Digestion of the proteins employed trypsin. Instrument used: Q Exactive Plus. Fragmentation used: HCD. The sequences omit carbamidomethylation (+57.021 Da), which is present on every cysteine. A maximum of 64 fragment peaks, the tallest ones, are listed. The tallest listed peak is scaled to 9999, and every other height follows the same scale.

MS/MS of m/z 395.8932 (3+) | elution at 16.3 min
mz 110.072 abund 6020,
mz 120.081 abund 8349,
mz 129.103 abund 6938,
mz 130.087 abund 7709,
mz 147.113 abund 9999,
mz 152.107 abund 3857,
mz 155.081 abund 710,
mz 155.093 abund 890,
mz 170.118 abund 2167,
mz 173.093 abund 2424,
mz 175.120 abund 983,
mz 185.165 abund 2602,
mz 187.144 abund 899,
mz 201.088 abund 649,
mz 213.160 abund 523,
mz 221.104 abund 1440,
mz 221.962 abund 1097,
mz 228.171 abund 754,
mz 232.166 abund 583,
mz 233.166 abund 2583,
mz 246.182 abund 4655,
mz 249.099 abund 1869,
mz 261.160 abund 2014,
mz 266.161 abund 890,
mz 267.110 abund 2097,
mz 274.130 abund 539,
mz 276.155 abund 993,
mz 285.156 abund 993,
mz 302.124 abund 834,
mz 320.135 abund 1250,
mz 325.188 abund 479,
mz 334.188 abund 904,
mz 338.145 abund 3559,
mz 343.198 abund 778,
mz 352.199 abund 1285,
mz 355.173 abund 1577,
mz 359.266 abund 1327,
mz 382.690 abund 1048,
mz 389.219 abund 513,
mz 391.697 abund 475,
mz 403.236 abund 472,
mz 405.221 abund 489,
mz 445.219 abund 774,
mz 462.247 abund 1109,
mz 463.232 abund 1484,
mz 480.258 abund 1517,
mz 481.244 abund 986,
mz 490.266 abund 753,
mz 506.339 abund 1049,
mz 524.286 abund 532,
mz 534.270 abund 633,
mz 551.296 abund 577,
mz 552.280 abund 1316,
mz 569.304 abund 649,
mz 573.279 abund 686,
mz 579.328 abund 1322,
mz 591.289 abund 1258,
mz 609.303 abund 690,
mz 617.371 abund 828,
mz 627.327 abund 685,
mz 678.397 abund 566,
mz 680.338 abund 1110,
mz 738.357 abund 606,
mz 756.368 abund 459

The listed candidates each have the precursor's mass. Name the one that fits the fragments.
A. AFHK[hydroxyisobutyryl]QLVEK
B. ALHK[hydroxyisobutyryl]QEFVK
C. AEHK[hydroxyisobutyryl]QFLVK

C
The matched b and y ions number 2 for A, 2 for B and 8 for C.

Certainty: fairly high, 90%
Explained peaks: H immonium at 110.072 | F immonium at 120.081 | y_1-18 at 129.103 | y_1-17 at 130.087 | y_1 at 147.113 | a_2 at 173.093 | internal LV-28 at 185.165 | b_2 at 201.088 | internal LV at 213.160 | y_2-18 at 228.171 | internal FL-28 at 233.166 | y_2 at 246.182 | internal EH-18 at 249.099 | internal FL at 261.160 | internal EH at 267.110 | b_3-18 at 320.135 | b_3 at 338.145 | internal K[hydroxyisobutyryl]Q at 343.198 | internal HK[hydroxyisobutyryl] at 352.199 | y_3 at 359.266 | internal QFL at 389.219 | internal EHK[hydroxyisobutyryl]-18 at 463.232 | internal HK[hydroxyisobutyryl]Q at 480.258 | internal EHK[hydroxyisobutyryl] at 481.244 | internal K[hydroxyisobutyryl]QF at 490.266 | y_4 at 506.339 | a_4 at 524.286 | b_4-18 at 534.270 | b_4 at 552.280 | internal EHK[hydroxyisobutyryl]Q at 609.303 | y_5-17 at 617.371 | internal HK[hydroxyisobutyryl]QF at 627.327 | b_5 at 680.338